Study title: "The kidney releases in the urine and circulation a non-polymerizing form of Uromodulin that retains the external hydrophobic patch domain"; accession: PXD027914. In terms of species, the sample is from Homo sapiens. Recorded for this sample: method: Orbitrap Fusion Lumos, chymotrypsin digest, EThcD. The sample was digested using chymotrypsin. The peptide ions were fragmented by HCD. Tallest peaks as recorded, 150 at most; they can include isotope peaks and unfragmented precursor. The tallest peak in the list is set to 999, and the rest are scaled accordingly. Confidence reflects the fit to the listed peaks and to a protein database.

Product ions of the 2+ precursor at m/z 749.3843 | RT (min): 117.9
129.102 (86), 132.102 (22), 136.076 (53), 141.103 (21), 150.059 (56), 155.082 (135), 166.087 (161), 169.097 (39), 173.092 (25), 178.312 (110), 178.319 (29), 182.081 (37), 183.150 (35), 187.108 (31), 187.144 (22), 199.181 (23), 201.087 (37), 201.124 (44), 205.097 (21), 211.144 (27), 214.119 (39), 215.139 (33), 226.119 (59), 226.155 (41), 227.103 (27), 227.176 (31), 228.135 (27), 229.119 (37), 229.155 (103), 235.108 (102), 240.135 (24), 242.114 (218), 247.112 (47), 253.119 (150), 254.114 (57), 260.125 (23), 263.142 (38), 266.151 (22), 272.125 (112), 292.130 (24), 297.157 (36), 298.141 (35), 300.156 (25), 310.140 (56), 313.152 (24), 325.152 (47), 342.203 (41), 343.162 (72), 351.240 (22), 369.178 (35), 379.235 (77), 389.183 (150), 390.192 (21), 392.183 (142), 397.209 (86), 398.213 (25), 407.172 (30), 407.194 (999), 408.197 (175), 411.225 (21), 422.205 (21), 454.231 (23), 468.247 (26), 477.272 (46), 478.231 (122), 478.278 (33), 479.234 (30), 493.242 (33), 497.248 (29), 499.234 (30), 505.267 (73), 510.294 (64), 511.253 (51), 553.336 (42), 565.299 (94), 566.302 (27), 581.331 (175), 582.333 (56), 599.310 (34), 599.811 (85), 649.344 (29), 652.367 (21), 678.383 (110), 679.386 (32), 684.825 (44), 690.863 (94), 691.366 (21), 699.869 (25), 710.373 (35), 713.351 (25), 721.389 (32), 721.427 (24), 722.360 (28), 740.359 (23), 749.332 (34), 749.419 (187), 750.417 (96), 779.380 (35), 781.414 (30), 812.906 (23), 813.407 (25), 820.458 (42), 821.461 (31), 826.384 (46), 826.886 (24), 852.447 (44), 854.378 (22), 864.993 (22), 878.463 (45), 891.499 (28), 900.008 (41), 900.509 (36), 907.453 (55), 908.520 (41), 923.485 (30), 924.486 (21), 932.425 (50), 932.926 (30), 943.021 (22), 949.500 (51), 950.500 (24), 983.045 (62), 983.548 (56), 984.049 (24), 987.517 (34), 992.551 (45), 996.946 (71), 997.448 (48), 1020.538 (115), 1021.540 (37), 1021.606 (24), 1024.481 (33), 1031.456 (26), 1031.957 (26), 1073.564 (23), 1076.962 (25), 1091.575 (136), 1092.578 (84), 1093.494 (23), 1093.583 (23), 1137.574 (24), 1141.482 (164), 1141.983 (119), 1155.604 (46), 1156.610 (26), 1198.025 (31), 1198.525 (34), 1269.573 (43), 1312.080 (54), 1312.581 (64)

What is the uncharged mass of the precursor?
Multiplying (m/z − 1.00728) by 2 gives a neutral mass of 1496.754 Da.

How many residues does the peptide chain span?
16 residues in total.

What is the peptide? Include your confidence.
EAAAPAPIGELAPGSF (very high, 99%)

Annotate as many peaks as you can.
166.087 [y1], 253.119 [y2], 310.140 [y3], 407.194 [y4], 478.231 [y5], 987.517 [y10], 1155.604 [y12], 201.087 [b2], 272.125 [b3], 343.162 [b4], 511.253 [b6], 721.389 [b8], 907.453 [b10], 1020.538 [b11], 1091.575 [b12], 235.108 [y2-H2O], 292.130 [y3-H2O], 389.183 [y4-H2O], 254.114 [b3-H2O], 325.152 [b4-H2O], 422.205 [b5-H2O], 493.242 [b6-H2O], 1073.564 [b12-H2O], 173.092 [a2], 214.119 [int(AAA)], 226.119 [int(APG)], 240.135 [int(AAP)], 242.114 [int(PGS)], 266.151 [int(PAP)], 300.156 [int(IGE)], 313.152 [int(APGS)], 379.235 [int(PAPI)], 397.209 [int(PIGE)], 411.225 [int(ELAP)], 510.294 [int(PIGEL)], 565.299 [int(PAPIGE)], 581.331 [int(PIGELA)], 398.213 [int(PIGE) iso1], 408.197 [y4 iso1], 479.234 [y5 iso1], 566.302 [int(PAPIGE) iso1], 582.333 [int(PIGELA) iso1], 1021.540 [b11 iso1], 1092.578 [b12 iso1], 1093.583 [b12 iso2], 1156.610 [y12 iso1]